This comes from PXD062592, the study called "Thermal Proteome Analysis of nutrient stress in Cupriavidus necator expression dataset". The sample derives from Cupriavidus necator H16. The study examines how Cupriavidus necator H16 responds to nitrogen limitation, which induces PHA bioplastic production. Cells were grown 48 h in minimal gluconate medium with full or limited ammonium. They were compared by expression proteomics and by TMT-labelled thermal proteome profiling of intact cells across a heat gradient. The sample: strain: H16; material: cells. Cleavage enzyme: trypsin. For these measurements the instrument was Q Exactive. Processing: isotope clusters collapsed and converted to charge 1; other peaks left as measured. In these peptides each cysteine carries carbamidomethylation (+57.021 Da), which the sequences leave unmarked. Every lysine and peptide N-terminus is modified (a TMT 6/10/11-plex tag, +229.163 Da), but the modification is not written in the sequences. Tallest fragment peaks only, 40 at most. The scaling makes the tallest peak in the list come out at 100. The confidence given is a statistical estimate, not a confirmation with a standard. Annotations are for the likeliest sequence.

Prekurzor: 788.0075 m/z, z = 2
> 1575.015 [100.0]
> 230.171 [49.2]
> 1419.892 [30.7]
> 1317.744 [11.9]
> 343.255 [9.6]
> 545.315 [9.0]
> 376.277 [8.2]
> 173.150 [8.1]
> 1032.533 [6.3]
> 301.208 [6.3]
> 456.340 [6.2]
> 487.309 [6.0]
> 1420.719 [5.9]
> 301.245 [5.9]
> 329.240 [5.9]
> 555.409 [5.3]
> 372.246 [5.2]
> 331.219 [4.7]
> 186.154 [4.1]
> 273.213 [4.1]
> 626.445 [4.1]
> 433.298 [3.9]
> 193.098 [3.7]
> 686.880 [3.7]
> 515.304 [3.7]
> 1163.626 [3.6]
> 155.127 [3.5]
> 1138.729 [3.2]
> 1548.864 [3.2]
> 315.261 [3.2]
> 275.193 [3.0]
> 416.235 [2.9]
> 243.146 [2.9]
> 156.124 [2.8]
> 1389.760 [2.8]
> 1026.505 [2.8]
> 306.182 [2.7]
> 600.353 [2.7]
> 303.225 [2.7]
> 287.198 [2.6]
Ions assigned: {"y1+ +K": 376.277, "b1+ +A": 301.208, "b2+ +A": 372.246, "b4+ +VE": 600.353, "a1+": 273.213, "parent+": 1575.015, "cleaved tag": 230.171}
Best candidate: AAVEELKK
Confidence: 0.55
Observed mass: 1574.000 Da